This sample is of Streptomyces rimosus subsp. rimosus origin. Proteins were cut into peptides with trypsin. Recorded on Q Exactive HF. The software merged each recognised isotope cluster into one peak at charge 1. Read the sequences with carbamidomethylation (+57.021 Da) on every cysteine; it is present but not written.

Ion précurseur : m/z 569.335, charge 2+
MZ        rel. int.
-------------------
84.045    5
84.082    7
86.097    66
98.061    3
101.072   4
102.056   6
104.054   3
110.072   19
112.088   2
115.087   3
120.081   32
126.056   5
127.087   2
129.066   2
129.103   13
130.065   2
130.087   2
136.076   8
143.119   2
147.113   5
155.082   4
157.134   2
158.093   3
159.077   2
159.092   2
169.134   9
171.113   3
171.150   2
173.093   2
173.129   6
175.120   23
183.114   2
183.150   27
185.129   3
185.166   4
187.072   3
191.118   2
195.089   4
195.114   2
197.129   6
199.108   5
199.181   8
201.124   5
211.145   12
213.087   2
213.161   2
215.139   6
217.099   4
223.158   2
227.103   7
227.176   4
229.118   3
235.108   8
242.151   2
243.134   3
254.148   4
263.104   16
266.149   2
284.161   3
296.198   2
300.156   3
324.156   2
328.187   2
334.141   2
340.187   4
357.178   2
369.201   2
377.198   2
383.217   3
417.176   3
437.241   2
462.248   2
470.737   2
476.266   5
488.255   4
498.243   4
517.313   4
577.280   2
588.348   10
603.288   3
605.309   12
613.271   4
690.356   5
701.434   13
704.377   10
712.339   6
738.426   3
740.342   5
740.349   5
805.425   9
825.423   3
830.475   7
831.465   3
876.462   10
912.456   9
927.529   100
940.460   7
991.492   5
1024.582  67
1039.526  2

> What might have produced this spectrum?
LPPELASAALR
Assignment confidence: 99%
Also possible: none close

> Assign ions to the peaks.
* 84.045 = imm. E-H2O
* 86.097 = imm. L/I
* 102.056 = imm. E
* 112.088 = imm. R-NH3
* 157.134 = int LA-CO
* 158.093 = y1-NH3
* 159.077 = int AS
* 175.120 = y1
* 183.150 = a2
* 185.129 = int LA
* 195.114 = int PP
* 199.108 = int PE-CO
* 211.145 = b2
* 215.139 = int EL-CO
* 227.103 = int PE
* 243.134 = int EL
* 324.156 = int PPE
* 340.187 = int PEL
* 437.241 = b4
* 517.313 = y5
* 588.348 = y6
* 701.434 = y7
* 830.475 = y8
* 927.529 = y9
* 1024.582 = y10